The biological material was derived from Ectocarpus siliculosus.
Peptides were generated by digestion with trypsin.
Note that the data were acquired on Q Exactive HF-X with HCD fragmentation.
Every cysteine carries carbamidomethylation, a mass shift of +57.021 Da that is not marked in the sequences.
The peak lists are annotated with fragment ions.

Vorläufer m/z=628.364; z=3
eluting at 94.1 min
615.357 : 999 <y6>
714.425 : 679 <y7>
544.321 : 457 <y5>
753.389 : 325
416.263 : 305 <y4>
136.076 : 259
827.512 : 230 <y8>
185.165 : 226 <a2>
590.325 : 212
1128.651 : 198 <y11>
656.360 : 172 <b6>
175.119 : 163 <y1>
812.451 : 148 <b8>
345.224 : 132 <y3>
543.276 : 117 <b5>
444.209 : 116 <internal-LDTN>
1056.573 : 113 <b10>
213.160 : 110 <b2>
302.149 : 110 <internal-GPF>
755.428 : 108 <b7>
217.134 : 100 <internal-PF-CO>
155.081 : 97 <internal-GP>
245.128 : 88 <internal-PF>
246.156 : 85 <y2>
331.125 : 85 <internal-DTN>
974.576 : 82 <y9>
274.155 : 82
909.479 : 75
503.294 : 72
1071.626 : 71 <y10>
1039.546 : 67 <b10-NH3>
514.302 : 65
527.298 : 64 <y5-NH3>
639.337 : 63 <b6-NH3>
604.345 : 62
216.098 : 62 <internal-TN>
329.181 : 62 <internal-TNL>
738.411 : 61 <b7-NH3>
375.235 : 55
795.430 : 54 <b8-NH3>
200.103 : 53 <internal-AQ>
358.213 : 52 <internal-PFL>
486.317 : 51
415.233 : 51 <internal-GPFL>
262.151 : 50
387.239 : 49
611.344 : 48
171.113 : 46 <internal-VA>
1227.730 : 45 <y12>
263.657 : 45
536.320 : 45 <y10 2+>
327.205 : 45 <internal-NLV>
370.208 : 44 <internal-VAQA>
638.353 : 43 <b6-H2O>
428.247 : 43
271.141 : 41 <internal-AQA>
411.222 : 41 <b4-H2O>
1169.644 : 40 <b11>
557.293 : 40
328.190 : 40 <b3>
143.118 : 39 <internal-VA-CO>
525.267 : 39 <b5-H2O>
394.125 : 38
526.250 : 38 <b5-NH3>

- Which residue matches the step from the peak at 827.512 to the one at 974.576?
  Gap: 147.064 | Match: phenylalanine (F) | Residue mass: 147.068

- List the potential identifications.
  VLDTNLVGPFLVAQAVAR (99%)

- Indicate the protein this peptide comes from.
  2,3-dihydro-2,3-dihydroxybenzoate dehydrogenase (mxcC, D8LFB6), residues 117 to 134.

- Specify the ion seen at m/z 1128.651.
  At m/z 1128.651: y11, corresponding to the last 11 residues (GPFLVAQAVAR), charge 1+.

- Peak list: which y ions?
  y1, y2, y3, y4, y5, y6, y7, y8, y9, y10, y11 and y12.